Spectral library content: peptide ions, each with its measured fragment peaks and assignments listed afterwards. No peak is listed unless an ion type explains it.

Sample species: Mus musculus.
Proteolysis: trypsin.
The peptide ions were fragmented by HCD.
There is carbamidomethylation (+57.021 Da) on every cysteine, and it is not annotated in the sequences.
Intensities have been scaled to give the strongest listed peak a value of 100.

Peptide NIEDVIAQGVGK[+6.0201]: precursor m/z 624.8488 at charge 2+
101.071 2 "imm(Q)"
102.055 2 "imm(E)"
135.122 6 "y(1)-H2O"
136.106 1 "y(1)-NH3"
153.133 4 "y(1)"
192.144 3 "y(2)-H2O"
200.103 3 "internal AQ"
200.139 100 "a(2)"
210.154 14 "y(2)"
211.108 3 "b(2)-NH3"
215.103 3 "internal DV"
228.134 22 "b(2)"
245.077 6 "internal ED"
257.124 4 "internal AQG"
285.156 3 "internal QGV"
309.223 5 "y(3)"
313.187 2 "internal IAQ"
326.135 2 "internal EDV-H2O"
328.187 3 "internal DVI"
340.151 2 "b(3)-NH3"
344.145 6 "internal EDV"
356.192 3 "internal AQGV"
357.177 3 "b(3)"
366.244 17 "y(4)"
399.224 2 "internal DVIA"
457.229 3 "internal IEDV"
472.204 5 "b(4)"
477.276 9 "y(5)-NH3"
494.304 5 "y(5)"
565.340 20 "y(6)"
678.424 14 "y(7)"
777.493 5 "y(8)"
892.518 7 "y(9)"
1003.548 3 "y(10)-H2O"
1021.562 14 "y(10)"
Confidence: 99%

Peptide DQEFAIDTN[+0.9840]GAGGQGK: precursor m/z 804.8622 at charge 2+
120.081 13 "imm(F)"
129.103 11 "y(1)-H2O"
147.112 11 "y(1)"
204.134 7 "y(2)"
226.082 13 "b(2)-H2O"
227.066 23 "b(2)-NH3"
244.093 100 "b(2)"
258.110 7 "internal QE"
356.110 10 "b(3)-NH3"
373.135 63 "b(3)"
389.214 13 "y(4)"
446.235 35 "y(5)"
517.272 10 "y(6)"
574.213 7 "b(5)-NH3"
574.293 42 "y(7)"
790.366 24 "y(9)"
905.392 8 "y(10)"
1018.476 10 "y(11)"
1089.515 20 "y(12)"
Confidence: 98%